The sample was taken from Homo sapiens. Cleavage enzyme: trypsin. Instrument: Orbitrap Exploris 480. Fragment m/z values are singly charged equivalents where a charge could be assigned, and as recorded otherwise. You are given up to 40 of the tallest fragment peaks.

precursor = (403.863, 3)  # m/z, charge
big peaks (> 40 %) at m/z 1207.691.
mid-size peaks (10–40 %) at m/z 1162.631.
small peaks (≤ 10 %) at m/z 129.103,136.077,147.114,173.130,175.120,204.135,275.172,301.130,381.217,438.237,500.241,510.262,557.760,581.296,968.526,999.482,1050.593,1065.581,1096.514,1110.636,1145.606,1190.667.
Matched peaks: y1 +K = 147.114, y3 +YA = 381.217, y4 +E = 510.262, y5 +A = 581.296, y1-H2O = 129.103, Imm-Y = 136.077
Call: [Carbamidomethyl]-NKEEAAEYAK
Certainty: 20%
Alternative assignments: NK[Carbamidomethyl]EEAAEYAK (prob. 10%)
Same sequence; the site is what is uncertain.
Neutral mass: 1208.567 Da